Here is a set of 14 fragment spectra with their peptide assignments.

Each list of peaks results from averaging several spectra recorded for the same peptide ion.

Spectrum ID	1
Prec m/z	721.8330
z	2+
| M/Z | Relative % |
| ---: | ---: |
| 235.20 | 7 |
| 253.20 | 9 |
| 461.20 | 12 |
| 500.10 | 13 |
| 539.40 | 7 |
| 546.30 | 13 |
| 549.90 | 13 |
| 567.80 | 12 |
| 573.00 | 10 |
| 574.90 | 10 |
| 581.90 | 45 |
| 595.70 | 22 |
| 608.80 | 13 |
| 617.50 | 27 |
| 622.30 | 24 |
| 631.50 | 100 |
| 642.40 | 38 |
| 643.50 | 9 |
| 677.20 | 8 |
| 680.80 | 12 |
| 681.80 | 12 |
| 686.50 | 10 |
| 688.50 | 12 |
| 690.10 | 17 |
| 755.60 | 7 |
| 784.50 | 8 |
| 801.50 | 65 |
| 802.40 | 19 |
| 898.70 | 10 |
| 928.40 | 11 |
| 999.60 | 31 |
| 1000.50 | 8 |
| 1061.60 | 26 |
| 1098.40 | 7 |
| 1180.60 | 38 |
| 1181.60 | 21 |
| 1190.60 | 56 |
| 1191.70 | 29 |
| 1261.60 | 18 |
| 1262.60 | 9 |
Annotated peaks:
  253.20 y2+ +AY
  642.40 y5+ +PYE
  755.60 y6+ +L
  1180.60 y10+
  688.50 b6+
  801.50 b7+ +L
  1061.60 b9+ +PY
  1190.60 b10+ +E
  1261.60 b11+ +A
  581.90 y10-H2O++
  784.50 b7-NH3+
  631.50 b11++ or y11-H2O++
  643.50 y5+ isotope
  802.40 b7+ isotope
  1181.60 y10+ isotope
  1191.70 b10+ isotope
  1262.60 b11+ isotope
Sequences that fit:
#1 YVSSNHLPYEAY - very high
Intensity explained: 62%

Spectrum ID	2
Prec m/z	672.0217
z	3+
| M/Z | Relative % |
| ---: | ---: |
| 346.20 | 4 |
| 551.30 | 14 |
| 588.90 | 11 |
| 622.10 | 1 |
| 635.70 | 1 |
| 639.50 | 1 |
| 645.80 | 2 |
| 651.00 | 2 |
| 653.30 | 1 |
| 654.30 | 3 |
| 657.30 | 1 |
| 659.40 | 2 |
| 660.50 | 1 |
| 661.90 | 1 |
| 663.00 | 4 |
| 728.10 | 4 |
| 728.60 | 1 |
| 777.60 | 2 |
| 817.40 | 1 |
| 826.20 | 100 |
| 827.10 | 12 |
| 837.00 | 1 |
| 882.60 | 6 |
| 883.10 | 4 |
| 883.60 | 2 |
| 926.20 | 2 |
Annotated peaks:
  654.30 y11++
  728.10 y12++ +F
  777.60 y13++ +V
  826.20 y14++ +P
  551.30 y14+++
  882.60 y15++ +I
  588.90 y15+++
  346.20 b3-H2O+
Sequences that fit:
#1 YSIPVFQNLEHNINIGR - high
Intensity explained: 78%

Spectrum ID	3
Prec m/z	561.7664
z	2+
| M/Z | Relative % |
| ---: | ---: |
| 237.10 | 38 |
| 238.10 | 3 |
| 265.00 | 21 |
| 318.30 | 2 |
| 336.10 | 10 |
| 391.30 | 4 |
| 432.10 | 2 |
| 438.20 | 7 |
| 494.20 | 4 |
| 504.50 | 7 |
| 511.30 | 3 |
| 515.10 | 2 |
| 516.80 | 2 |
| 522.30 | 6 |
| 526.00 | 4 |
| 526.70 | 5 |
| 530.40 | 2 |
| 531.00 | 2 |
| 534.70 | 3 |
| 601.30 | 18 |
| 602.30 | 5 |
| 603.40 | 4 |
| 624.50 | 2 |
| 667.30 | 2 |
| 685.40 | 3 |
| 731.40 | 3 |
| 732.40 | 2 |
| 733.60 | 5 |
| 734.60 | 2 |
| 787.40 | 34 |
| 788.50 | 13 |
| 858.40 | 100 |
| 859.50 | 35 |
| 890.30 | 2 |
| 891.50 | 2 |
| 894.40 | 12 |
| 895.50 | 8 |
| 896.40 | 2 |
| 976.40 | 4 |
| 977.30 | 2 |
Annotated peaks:
  438.20 y3+ +YQK
  601.30 y4+ +Y
  787.40 y5+ +W
  858.40 y6+ +A
  511.30 y7++ +Y
  265.00 b2+ +TY
  336.10 b3+ +A
  522.30 b4+ +W
  685.40 b5+ +Y
  976.40 b7+ +YQ
  667.30 b5-H2O+
  237.10 a2+
  494.20 a4+
  602.30 y4+ isotope
  788.50 y5+ isotope
  859.50 y6+ isotope
  977.30 b7+ isotope
Sequences that fit:
#1 TYAWYYQK - very high
Intensity explained: 79%

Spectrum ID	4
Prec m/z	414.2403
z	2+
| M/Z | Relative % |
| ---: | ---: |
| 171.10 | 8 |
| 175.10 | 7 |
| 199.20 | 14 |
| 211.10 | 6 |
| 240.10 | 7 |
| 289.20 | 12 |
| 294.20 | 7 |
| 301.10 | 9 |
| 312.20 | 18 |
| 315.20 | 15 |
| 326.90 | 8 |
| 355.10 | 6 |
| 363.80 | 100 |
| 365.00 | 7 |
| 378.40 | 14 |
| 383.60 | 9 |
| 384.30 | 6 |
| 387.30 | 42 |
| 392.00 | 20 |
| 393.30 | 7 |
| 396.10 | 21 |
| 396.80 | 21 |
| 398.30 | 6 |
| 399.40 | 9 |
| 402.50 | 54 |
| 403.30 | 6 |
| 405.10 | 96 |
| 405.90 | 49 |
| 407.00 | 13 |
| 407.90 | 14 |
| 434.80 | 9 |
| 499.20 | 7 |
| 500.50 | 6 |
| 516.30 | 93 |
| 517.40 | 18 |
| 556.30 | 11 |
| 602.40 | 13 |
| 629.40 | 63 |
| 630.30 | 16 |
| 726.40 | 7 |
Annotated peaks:
  175.10 y1+ +R
  289.20 y2+ +N
  516.30 y4+ +NI
  629.40 y5+ +I
  315.20 y5++
  726.40 y6+ +P
  363.80 y6++
  199.20 b2+ +TP
  312.20 b3+ +I
  384.30 y3-H2O+
  499.20 y4-NH3+
  294.20 b3-H2O+
  171.10 a2+
  398.30 a4+
  405.10 precursor-H2O++
  517.40 y4+ isotope
  630.30 y5+ isotope
Sequences that fit:
#1 TPININR - very high
Intensity explained: 58%

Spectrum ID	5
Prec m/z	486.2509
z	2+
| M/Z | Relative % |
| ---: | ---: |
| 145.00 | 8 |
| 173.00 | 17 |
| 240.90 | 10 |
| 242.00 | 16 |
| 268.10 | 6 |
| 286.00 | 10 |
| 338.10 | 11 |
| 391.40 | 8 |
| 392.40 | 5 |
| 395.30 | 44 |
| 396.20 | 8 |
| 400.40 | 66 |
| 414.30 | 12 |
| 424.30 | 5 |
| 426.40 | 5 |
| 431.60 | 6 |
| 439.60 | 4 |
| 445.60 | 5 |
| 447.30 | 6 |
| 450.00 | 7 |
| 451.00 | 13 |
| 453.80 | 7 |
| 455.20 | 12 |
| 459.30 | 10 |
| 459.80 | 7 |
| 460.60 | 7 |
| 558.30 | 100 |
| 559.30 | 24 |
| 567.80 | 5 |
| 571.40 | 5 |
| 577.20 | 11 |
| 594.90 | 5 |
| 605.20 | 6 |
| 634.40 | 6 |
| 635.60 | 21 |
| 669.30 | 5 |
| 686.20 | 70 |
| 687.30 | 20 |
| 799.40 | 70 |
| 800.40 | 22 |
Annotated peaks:
  338.10 y2+ +YR
  395.30 y3+ +G
  558.30 y4+ +Y
  686.20 y5+ +Q
  799.40 y6+ +L
  400.40 y6++
  173.00 b2+ +TA
  286.00 b3+ +L
  414.30 b4+ +Q
  577.20 b5+ +Y
  634.40 b6+ +G
  669.30 y5-NH3+
  268.10 b3-H2O+
  145.00 a2+
  687.30 y5+ isotope
  800.40 y6+ isotope
Sequences that fit:
#1 TALQYGYR - very high
Intensity explained: 70%

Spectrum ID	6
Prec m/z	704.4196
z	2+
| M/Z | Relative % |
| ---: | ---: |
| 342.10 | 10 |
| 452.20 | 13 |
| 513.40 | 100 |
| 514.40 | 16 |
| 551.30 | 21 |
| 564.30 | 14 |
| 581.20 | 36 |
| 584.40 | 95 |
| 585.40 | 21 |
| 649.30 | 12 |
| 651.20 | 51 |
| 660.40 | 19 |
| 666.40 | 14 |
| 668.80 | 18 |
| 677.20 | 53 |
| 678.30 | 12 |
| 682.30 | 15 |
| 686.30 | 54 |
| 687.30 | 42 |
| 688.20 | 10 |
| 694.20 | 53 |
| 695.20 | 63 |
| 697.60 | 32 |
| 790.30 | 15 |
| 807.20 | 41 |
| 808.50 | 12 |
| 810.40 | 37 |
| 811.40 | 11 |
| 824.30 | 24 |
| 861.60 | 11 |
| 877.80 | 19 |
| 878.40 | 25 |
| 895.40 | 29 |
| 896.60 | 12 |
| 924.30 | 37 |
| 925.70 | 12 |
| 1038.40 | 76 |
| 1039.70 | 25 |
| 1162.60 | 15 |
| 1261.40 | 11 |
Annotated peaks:
  513.40 y5+
  584.40 y6+ +A
  697.60 y7+ +I
  810.40 y8+ +I
  924.30 y9+ +N
  1038.40 y10+ +N
  824.30 b8+
  895.40 b9+ +A
  1162.60 b12+ +PAV
  1261.40 b13+ +V
  581.20 b6-NH3+
  694.20 b7-NH3+
  878.40 b9-NH3+
  342.10 a4+
  695.20 precursor-H2O++
  514.40 y5+ isotope
  585.40 y6+ isotope
  811.40 y8+ isotope
  896.60 b9+ isotope
Sequences that fit:
#1 VGNVNNIIAPAVVK - very high
Intensity explained: 59%

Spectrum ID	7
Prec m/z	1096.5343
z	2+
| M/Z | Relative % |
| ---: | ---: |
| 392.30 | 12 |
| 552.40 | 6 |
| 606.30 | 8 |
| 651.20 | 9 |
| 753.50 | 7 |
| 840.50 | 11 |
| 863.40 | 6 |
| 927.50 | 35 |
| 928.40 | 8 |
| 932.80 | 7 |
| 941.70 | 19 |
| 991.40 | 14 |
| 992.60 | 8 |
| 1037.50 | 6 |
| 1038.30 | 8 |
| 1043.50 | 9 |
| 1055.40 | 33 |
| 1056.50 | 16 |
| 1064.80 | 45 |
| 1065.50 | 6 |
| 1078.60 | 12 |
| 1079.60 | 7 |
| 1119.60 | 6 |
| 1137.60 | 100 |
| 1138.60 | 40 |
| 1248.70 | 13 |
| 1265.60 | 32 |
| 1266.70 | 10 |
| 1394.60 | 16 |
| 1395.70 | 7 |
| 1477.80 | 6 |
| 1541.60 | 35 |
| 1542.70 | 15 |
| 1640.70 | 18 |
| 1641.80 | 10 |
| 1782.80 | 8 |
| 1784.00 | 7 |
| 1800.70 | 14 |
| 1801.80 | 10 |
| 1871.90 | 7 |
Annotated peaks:
  392.30 y4+
  606.30 y6+ +TI
  753.50 y7+ +F
  840.50 y8+ +S
  927.50 y9+ +S
  1137.60 y11+ +PL
  1265.60 y12+ +Q
  1394.60 y13+ +E
  1541.60 y14+ +M(ox)
  1640.70 y15+ +V
  941.70 y17++ +LQ
  552.40 b4+
  651.20 b5+ +V
  1055.40 b8+ +M(ox)EQ
  1800.70 b15+
  1871.90 b16+ +A
  1119.60 y11-H2O+
  1037.50 b8-H2O+
  1038.30 b8-NH3+
  1782.80 b15-H2O+
  1248.70 y12-NH3+ or b10-NH3+
  928.40 y9+ isotope
  1056.50 b8+ isotope
  1138.60 y11+ isotope
  1266.70 y12+ isotope
  1395.70 y13+ isotope
  1542.70 y14+ isotope
  1641.80 y15+ isotope
  1784.00 b15-H2O+ isotope
  1801.80 b15+ isotope
Sequences that fit:
#1 YM(ox)LQVM(ox)EQPLSSFTIASSK - very high
Intensity explained: 81%

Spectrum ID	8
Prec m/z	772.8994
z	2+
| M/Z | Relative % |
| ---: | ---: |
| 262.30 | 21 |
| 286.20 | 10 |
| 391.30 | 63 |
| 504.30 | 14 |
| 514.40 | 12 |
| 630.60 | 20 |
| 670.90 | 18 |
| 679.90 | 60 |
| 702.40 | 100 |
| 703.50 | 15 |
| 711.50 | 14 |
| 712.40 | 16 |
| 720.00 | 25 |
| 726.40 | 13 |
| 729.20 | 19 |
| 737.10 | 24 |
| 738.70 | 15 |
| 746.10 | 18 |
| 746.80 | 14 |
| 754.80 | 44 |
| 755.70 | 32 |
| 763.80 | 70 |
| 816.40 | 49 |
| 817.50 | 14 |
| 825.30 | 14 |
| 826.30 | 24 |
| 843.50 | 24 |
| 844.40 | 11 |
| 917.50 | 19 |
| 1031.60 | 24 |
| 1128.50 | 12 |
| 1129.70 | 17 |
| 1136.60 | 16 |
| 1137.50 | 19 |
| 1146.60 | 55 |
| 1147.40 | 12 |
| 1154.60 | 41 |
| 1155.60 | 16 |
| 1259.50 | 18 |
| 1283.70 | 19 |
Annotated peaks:
  262.30 y2+ +SR
  391.30 y3+ +E
  504.30 y4+ +I
  702.40 y6+ +PT
  816.40 y7+ +N
  917.50 y8+ +T
  1031.60 y9+ +N
  1146.60 y10+ +D
  630.60 y11++ +I
  679.90 y12++ +V
  286.20 b3+ +SVV
  514.40 b5+ +ID
  843.50 b8+ +NTN
  1154.60 b11+ +PTI
  1283.70 b12+ +E
  1128.50 y10-H2O+
  670.90 y12-H2O++
  711.50 b7-H2O+
  712.40 b7-NH3+
  1136.60 b11-H2O+
  763.80 precursor-H2O++
  703.50 y6+ isotope
  817.50 y7+ isotope
  844.40 b8+ isotope
  1147.40 y10+ isotope
  1155.60 b11+ isotope
Sequences that fit:
#1 SVVIDNTNPTIESR - very high
Intensity explained: 72%

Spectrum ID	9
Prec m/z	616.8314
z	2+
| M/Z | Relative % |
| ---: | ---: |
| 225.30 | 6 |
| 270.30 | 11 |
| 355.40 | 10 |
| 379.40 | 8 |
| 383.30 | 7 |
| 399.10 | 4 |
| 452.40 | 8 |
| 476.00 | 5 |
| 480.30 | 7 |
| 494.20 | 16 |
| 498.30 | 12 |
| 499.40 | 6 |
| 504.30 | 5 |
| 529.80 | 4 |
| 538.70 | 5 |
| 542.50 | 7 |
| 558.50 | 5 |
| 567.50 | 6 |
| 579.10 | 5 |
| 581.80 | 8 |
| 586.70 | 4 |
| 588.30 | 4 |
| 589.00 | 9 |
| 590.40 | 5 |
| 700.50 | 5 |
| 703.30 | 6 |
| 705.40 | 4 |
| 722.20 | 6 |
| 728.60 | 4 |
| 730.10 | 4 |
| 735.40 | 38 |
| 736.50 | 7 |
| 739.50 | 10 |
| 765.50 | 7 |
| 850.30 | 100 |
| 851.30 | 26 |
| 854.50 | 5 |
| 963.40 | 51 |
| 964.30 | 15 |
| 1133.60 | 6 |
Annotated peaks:
  494.20 y4+
  735.40 y6+ +IQ
  850.30 y7+ +D
  963.40 y8+ +L
  1133.60 y10+ +GL
  567.50 y10++
  270.30 b3+ +VGL
  383.30 b4+ +L
  498.30 b5+ +D
  739.50 b7+ +IQ
  854.50 b8+ +D
  529.80 y9-H2O++
  480.30 b5-H2O+
  355.40 a4+
  736.50 y6+ isotope
  851.30 y7+ isotope
  964.30 y8+ isotope
Sequences that fit:
#1 VGLLDIQDTMK - very high
Intensity explained: 72%

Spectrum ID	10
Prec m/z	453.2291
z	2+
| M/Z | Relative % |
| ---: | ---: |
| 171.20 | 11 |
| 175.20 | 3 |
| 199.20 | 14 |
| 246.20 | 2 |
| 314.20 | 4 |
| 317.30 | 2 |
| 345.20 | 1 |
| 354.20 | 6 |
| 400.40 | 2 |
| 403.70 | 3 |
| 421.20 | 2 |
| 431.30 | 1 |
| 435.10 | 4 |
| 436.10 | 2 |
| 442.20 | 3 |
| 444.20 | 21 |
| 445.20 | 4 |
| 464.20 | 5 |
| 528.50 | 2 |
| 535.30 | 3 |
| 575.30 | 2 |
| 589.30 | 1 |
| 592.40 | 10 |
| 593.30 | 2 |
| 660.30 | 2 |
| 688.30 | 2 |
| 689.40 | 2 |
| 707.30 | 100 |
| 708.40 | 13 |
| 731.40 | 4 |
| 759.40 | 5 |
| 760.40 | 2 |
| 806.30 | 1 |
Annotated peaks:
  175.20 y1+ +R
  246.20 y2+ +A
  317.30 y3+ +A
  464.20 y4+ +M(ox)
  535.30 y5+ +A
  592.40 y6+ +G
  707.30 y7+ +D
  403.70 y8++ +V
  199.20 b2+ +VV
  314.20 b3+ +D
  442.20 b5+ +GA
  589.30 b6+ +M(ox)
  660.30 b7+ +A
  731.40 b8+ +A
  171.20 a2+
  444.20 precursor-H2O++
  593.30 y6+ isotope
  708.40 y7+ isotope
Sequences that fit:
#1 VVDGAM(ox)AAR - very high
Intensity explained: 84%

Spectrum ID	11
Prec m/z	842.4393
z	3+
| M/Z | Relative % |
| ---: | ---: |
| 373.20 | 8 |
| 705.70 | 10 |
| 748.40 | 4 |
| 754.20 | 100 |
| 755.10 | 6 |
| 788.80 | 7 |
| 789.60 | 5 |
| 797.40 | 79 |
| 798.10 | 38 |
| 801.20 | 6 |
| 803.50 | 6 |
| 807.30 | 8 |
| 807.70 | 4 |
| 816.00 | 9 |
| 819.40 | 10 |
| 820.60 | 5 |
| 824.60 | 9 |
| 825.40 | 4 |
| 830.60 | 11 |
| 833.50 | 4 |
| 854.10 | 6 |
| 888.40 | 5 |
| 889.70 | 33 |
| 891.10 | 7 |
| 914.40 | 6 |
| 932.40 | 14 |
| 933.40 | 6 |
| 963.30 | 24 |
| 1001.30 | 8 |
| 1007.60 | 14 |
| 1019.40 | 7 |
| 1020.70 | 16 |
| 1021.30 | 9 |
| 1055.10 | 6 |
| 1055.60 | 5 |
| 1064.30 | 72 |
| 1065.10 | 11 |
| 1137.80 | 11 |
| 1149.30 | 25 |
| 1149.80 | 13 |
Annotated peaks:
  373.20 y3+ +PEK
  705.70 y13++
  754.20 y14++ +P
  797.40 y15++ +S
  854.10 y16++ +L
  889.70 y17++ +A
  963.30 y18++ +F
  1064.30 y20++ +SD
  1149.30 y22++ +GI
  748.40 b7+
  819.40 b8+ +A
  932.40 b9+ +L
  1019.40 b10+ +S
  1055.10 y20-H2O++
  801.20 b8-H2O+
  914.40 b9-H2O+
  888.40 b18-H2O++
  1020.70 y19++ or b20++
  820.60 b8+ isotope
  933.40 b9+ isotope
Sequences that fit:
#1 VEGISDFALSPGQNHAVAVFIPEK - high
Intensity explained: 70%

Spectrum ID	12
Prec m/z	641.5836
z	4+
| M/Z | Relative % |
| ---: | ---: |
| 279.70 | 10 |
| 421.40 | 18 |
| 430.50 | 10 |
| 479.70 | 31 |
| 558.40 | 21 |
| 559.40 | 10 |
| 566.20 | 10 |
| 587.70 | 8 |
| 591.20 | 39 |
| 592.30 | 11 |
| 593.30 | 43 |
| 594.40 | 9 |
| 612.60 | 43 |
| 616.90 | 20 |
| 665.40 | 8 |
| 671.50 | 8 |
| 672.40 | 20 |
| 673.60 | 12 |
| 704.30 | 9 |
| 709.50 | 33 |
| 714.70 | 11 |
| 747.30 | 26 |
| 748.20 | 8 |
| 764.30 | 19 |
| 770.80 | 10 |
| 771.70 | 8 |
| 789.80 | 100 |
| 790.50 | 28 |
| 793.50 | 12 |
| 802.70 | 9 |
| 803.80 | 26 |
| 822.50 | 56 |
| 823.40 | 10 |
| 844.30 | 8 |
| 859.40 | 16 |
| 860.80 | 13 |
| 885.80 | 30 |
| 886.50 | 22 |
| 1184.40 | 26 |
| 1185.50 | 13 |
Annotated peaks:
  421.40 y3+ +VFR
  558.40 y4+ +H
  279.70 y4++
  859.40 y6+ +WD
  430.50 y6++
  479.70 y7++ +V
  885.80 y14++
  591.20 y14+++
  671.50 y16+++ +IK
  747.30 y18+++ +LN
  770.80 y19+++ +A
  789.80 y20+++ +G
  822.50 y21+++ +P
  665.40 b7+
  793.50 b8+ +K
  803.80 b15++
  1184.40 y20++ or y9+
  559.40 y4+ isotope
Sequences that fit:
#1 VPGALNIKPEQMTPEVWDHVFR - very high
Intensity explained: 55%

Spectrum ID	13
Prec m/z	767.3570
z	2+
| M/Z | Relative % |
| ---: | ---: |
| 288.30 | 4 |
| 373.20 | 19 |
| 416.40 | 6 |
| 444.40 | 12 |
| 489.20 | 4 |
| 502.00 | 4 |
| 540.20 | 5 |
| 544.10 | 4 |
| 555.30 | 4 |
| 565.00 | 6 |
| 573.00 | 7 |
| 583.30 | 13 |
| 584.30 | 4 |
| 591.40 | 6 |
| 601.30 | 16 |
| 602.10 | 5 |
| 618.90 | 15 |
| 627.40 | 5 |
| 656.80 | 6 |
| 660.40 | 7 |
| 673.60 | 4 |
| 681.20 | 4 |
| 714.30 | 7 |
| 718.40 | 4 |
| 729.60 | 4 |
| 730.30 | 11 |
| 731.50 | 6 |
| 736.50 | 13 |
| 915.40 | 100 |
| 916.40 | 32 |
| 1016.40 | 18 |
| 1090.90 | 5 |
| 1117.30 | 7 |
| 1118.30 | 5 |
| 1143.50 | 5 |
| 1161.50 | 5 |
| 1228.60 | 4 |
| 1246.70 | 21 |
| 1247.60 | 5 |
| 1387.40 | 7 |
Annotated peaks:
  373.20 y3+ +PEK
  444.40 y4+ +A
  660.40 y6+ +SE
  915.40 y9+ +PAS
  1016.40 y10+ +T
  1246.70 y12+ +ET
  288.30 b2+ +WT
  618.90 b5+ +ETT
  1161.50 b11+
  1387.40 b13+ +PE
  555.30 y5-H2O+
  730.30 y7-NH3+
  1228.60 y12-H2O+
  601.30 b5-H2O+
  1143.50 b11-H2O+
  591.40 a5+
  916.40 y9+ isotope
  1247.60 y12+ isotope
Sequences that fit:
#1 WTETTPASSEAPEK - very high
Intensity explained: 70%

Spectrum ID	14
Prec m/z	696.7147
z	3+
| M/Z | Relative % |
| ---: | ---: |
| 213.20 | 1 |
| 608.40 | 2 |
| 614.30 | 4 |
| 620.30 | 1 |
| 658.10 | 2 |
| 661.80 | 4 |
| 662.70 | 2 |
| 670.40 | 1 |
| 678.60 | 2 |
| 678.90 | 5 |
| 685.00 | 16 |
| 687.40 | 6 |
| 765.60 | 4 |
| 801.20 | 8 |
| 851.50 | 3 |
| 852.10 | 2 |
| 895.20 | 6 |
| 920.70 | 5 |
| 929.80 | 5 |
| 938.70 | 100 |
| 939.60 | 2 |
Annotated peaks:
  765.60 y15++
  801.20 y16++ +A
  851.50 y17++ +T
  895.20 y18++ +S
  938.70 y19++ +S
  213.20 b2+ +VI
Sequences that fit:
#1 VISSTANTVATGVDTATKPVR - high
Intensity explained: 67%

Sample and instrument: The sample was prepared from Schizosaccharomyces pombe. Fragmentation used: CID. Expect fragment mass errors of up to 0.5 m/z.